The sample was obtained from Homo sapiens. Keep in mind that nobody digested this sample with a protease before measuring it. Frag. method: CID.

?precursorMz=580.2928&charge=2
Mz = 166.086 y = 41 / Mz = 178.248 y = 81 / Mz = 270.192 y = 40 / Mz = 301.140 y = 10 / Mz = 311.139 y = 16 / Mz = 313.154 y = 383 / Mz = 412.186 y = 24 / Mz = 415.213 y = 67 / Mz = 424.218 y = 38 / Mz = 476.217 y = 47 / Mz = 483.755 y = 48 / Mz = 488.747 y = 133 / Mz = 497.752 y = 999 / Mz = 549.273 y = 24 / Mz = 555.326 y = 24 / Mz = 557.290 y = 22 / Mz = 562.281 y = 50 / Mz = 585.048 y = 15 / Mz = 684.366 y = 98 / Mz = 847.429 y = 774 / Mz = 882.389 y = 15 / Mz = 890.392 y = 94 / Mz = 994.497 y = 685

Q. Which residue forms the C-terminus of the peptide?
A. F (phenylalanine).

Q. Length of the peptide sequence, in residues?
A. The peptide has 9 residues.

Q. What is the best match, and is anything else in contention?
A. RLPSETYFF - 98%

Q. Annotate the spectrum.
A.
166.09 → y1
313.15 → y2
476.22 → y3
890.39 → y7
270.19 → b2
684.37 → b6
847.43 → b7
424.22 → b7²⁺
994.50 → b8
497.75 → b8²⁺
415.21 → b7-H2O²⁺
488.75 → b8-H2O²⁺
311.14 → internal-YF
412.19 → internal-TYF

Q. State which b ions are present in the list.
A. b2, b6, b7 and b8.

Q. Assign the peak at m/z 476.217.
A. Assignment for m/z 476.217: y3, i.e. the last 3 residues (YFF), charge 1+.

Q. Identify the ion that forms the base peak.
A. That peak, m/z 497.752, is b8²⁺: the first 8 residues (RLPSETYF), charge 2+.

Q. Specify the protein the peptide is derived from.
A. Zinc finger BED domain-containing protein 6 (ZBED6, P86452), residues 445 to 453.